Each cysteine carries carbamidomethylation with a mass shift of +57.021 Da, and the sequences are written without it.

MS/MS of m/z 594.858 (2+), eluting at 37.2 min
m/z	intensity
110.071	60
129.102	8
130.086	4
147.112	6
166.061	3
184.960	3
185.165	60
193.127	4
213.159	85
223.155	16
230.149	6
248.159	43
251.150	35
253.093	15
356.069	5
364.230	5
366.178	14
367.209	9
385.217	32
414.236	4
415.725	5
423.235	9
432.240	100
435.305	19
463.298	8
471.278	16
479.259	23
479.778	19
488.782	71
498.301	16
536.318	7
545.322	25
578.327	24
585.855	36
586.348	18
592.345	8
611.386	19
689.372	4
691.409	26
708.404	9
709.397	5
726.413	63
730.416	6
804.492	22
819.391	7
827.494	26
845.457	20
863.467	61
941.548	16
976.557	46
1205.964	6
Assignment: VLLHDIIHTK (confidence 99%)
Chemical formula: C55H93N15O14 | Monoisotopic mass: 1187.7026 Da | Intensity explained: 93% | Bond coverage: 9 of 9 | Precursor neutral mass: 1187.701 Da | Stretches of unproven order: none
Peak assignments:
432.24: y7²⁺
213.16: b2
488.78: y8²⁺
726.41: y6
863.47: y7
185.17: a2
110.07: H immonium
976.56: y8
248.16: y2
585.86: prec-H2O²⁺
251.15: int(LH)
385.22: y3
691.41: b6
545.32: y9²⁺
578.33: b5
479.26: int(LLHD)
804.49: b7
845.46: y7-H2O
611.39: y5
479.78: y8-H2O²⁺
435.31: a4
586.35: prec-NH3²⁺
471.28: b8²⁺
941.55: b8
498.30: y4
223.16: int(LH-CO)
253.09: int(HD)
366.18: int(LHD)
708.40: y6-H2O
367.21: y3-H2O
423.24: y7-H2O²⁺
129.10: y1-H2O
463.30: b4
536.32: y9-H2O²⁺
147.11: y1
230.15: y2-H2O
709.40: y6-NH3
364.23: int(LLH)
130.09: y1-NH3

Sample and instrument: Sampled organism(s): Homo sapiens. Acquired with HCD fragmentation.